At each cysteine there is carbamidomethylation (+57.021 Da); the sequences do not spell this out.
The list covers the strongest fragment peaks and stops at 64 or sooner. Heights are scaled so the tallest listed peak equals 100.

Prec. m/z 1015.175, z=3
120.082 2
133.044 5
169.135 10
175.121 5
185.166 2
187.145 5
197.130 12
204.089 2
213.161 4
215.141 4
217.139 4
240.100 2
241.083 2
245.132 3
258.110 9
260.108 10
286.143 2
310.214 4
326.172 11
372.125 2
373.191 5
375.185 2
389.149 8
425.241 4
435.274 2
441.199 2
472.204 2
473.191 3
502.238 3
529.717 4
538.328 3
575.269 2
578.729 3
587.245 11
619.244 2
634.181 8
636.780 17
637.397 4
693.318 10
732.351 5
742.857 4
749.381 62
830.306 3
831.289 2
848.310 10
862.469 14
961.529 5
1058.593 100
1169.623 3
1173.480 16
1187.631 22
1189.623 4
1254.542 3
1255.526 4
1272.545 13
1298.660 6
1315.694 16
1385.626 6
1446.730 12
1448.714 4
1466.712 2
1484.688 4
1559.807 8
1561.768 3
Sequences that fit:
1. TLCEDNDPIDVLVIMQEPVLPGCFLR (70%)
2. TLCEDNDPLDVLVLMQEPVLPGCFLR (25%)
Leucine and isoleucine cannot be told apart here.
Labelled peaks, taking the likeliest candidate: immonium F 120.082, immonium C(cam) 133.044, y1 175.121, internal VL-CO 185.166, a2 187.145, b2-H2O 197.130, internal VL 213.161, b2 215.141, internal IM-CO 217.139, internal QE-H2O 240.100, internal IM 245.132, internal QE 258.110, internal MQ 260.108, internal PVL 310.214, internal DPI 326.172, internal IMQ 373.191, y6^2+ 375.185, internal MQE 389.149, internal PIDV 425.241, y3 435.274, internal DPID 441.199, internal IMQE 502.238, internal PIDVL 538.328, internal PGCFL 575.269, b5 619.244, internal PIDVLV 637.397, y6-NH3 732.351, y6 749.381, b7-H2O 830.306, b7-NH3 831.289, b7 848.310, y7 862.469, y8 961.529, y9 1058.593, y10-H2O 1169.623, b10 1173.480, y10 1187.631, b11-H2O 1254.542, b11-NH3 1255.526, b11 1272.545, y11-NH3 1298.660, y11 1315.694, b12 1385.626, y12 1446.730, b13-H2O 1466.712, b13 1484.688, y13 1559.807

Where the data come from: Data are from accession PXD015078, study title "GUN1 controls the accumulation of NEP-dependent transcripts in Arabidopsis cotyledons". Source species: Arabidopsis thaliana. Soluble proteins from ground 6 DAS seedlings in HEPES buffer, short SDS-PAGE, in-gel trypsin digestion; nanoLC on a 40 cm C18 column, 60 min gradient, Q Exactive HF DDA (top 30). Conditions of this sample: strain: Col-0; genotype: wild type; material: seedlings (cotyledons); treatment: lincomycin; time: 6 days after sowing; extract: soluble protein fraction. The proteins underwent trypsin digestion.